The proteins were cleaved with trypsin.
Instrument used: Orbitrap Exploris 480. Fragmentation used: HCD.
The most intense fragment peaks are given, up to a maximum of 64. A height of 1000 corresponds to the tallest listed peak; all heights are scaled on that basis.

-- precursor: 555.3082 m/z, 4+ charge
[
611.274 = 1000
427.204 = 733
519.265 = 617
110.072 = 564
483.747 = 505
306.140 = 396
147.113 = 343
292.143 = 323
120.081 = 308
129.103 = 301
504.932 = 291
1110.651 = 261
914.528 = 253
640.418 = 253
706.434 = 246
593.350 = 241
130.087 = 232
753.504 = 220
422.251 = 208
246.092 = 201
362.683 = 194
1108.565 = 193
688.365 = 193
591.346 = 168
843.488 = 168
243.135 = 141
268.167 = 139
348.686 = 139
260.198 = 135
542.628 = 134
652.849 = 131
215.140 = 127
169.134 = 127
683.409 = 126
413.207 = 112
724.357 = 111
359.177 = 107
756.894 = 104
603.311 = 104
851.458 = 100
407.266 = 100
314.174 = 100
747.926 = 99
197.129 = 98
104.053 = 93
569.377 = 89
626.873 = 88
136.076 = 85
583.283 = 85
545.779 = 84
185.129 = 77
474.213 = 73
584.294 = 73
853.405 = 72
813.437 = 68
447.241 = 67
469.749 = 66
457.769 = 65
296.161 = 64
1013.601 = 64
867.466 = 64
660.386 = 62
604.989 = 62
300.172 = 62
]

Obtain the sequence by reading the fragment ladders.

The neutral mass is 2217.204 Da for the 4+ precursor at m/z 555.3082.

In the y series, reading runs from the C-terminus and begins at water plus a proton (19.018):
y1 147.113: +128.095 = K
y2 260.198: +113.085 = L/I
y3 407.266: +147.068 = F
y4 593.350: +186.084 = W
y5 706.434: +113.084 = L/I
y6 843.488: +137.054 = H
y7 914.528: +71.040 = A
y8 1013.601: +99.073 = V
y9 1110.651: +97.050 = P
Difference between MH+ and the last y ion: 1107.56 = a stretch of undetermined residues

b ions read from the N-terminal end; the starting point is a proton (1.007):
b 474.213: +473.206 = a stretch of undetermined residues
b 611.274: +137.061 = H
b 724.357: +113.083 = L/I
b 853.405: +129.048 = E
b 1108.565: +255.160 = a gap that could be R + V

That gives [gap 473.206]HLE[gap 255.160]PVAHLWFLK; these steps do not settle the rest. L is written for L/I.

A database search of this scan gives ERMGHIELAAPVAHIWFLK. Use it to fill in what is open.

- ERMG: calculated 473.206, observed 473.206
- LAA: calculated 255.158, observed 255.160
Calculated mass 2217.188 Da; observed 2217.204 Da.

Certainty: 98%
Peak annotations:
m/z 611.274: b_5
m/z 427.204: b_7 2+
m/z 519.265: b_9 2+
m/z 110.072: imm(H)
m/z 483.747: b_8 2+
m/z 306.140: b_5 2+
m/z 147.113: y_1
m/z 120.081: imm(F)
m/z 129.103: y_1-H2O
m/z 504.932: b_14 3+
m/z 1110.651: y_9
m/z 914.528: y_7
m/z 706.434: y_5
m/z 593.350: y_4
m/z 130.087: y_1-NH3
m/z 422.251: y_6 2+
m/z 362.683: b_6 2+
m/z 1108.565: b_10
m/z 688.365: b_13 2+
m/z 591.346: y_10 2+
m/z 843.488: y_6
m/z 243.135: int. IE
m/z 268.167: int. APV
m/z 260.198: y_2
m/z 542.628: b_15 3+
m/z 652.849: b_12 2+
m/z 215.140: int. IE-CO
m/z 169.134: int. PV-CO
m/z 683.409: y_12 2+
m/z 724.357: b_6
m/z 756.894: b_14 2+
m/z 603.311: b_11 2+
m/z 407.266: y_3
m/z 314.174: int. ELA
m/z 747.926: y_13 2+
m/z 197.129: int. PV
m/z 104.053: imm(M)
m/z 626.873: y_11 2+
m/z 583.283: a_5
m/z 545.779: b_10-H2O 2+
m/z 185.129: int. LA
m/z 474.213: b_4
m/z 853.405: b_7
m/z 813.437: b_15 2+
m/z 447.241: int. IWF
m/z 457.769: y_7 2+
m/z 296.161: int. ELA-H2O
m/z 1013.601: y_8
m/z 300.172: int. IW